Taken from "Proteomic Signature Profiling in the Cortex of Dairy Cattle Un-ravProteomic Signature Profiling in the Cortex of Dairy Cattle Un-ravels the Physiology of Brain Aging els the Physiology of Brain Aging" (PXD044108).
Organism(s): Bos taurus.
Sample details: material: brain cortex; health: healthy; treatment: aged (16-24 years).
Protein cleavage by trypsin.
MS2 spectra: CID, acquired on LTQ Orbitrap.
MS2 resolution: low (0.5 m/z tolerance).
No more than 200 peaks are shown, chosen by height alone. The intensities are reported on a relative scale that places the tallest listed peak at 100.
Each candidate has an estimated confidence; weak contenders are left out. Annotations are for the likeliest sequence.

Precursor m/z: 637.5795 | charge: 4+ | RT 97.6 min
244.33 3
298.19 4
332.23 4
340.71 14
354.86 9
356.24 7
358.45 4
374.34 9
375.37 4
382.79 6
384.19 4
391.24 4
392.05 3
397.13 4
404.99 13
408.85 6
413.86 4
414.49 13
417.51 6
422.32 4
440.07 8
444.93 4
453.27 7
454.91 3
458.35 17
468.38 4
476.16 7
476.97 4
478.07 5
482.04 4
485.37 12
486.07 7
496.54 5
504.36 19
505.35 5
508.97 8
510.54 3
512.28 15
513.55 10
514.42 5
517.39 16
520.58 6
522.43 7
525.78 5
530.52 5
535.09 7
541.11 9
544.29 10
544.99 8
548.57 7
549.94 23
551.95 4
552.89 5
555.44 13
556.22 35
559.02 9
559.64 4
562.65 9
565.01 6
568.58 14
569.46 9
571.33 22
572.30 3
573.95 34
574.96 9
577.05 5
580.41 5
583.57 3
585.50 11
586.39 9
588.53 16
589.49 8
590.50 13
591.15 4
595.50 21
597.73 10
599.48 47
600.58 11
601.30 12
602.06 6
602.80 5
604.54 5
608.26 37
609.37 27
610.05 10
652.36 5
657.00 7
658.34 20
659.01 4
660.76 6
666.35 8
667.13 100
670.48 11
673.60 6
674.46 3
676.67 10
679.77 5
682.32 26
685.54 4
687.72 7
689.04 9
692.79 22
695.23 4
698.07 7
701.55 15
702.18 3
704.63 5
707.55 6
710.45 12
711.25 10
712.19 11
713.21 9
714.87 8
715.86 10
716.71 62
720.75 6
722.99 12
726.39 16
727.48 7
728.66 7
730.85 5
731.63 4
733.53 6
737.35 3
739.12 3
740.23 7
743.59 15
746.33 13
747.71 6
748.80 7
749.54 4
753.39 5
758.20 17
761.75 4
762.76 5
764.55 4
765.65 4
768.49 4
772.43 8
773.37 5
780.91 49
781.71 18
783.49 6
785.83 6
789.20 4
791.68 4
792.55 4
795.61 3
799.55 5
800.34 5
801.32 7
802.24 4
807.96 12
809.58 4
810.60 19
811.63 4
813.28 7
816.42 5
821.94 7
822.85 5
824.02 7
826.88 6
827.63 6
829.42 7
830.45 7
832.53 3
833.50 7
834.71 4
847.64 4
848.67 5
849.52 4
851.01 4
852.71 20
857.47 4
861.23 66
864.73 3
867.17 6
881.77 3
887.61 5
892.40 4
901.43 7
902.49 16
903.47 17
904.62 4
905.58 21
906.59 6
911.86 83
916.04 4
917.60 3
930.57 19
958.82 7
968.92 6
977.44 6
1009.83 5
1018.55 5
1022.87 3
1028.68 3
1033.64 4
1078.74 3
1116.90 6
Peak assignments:
- y(4), 504.36
- y(6) 2+, 374.34
- y(8), 905.58
- y(10) 2+, 573.95
- y(12) 2+, 667.13
- y(13) 2+, 716.71
- y(14) 2+, 780.91
- y(15) 2+, 861.23
- y(16) 2+, 911.86
- b(3), 384.19
- b(4), 512.28
- b(6), 726.39
- b(7) 2+, 414.49
- b(9) 2+, 559.02
- b(12) 2+, 701.55
- b(13) 2+, 758.20
- y(16) 3+ or b(10) 2+, 608.26
- y(4) isotope, 505.35
- b(6) isotope, 727.48
- y(8) isotope, 906.59
Likeliest peptide: RQVQTLTC[+57.0215]EVDALKGTNESLER, very high, 99%
Share of listed intensity explained: 29%
Backbone bonds with an ion: 12 of 21
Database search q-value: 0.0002
Stretches of unproven order: R1-V3, T5-L6, D11-A12, G15-T16, N17-E18, S19-R22